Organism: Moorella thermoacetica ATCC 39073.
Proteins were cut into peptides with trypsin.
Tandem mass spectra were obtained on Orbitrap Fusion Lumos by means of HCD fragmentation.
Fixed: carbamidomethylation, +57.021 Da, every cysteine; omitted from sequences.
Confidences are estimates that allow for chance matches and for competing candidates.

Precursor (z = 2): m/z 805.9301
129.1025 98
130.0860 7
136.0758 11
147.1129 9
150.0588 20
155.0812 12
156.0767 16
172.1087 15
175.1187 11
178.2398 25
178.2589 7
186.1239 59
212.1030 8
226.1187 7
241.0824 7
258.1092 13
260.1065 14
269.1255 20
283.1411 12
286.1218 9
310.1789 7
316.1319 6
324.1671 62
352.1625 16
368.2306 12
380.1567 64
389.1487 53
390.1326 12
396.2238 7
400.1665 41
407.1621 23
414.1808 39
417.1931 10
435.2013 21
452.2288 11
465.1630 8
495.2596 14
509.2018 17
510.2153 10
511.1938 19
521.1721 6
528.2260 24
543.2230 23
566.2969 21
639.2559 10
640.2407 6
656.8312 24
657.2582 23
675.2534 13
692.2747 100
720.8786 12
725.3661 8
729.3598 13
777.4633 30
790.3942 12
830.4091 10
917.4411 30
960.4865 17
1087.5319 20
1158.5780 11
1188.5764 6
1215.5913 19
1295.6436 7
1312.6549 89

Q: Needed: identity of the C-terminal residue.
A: Lysine, K.

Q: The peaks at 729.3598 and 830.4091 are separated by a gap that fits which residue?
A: It works out to 101.0493, which fits threonine (T) (residue mass 101.0477).

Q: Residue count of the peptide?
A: Length: 16 residues.

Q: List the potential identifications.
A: IGKPGAGISTYAGQYK
Reliability: 99%
Runners-up: none close

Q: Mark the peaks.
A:
- y1-H2O, 129.1025
- y1-NH3, 130.0860
- imm. Y, 136.0758
- y1, 147.1129
- internal PGA, 226.1187
- internal PGAG, 283.1411
- y2, 310.1789
- internal PGAGI, 396.2238
- y4, 495.2596
- y5, 566.2969
- y13^2, 656.8312
- y14^2, 720.8786
- y6, 729.3598
- y7, 830.4091
- y8, 917.4411
- y10, 1087.5319
- y11, 1158.5780
- y12, 1215.5913
- y13-NH3, 1295.6436
- y13, 1312.6549

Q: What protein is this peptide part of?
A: Respiratory nitrate reductase alpha subunit apoprotein (Moth_1908, Q2RH81), residues 465 to 480 (not unique: other genes encoding it, 2).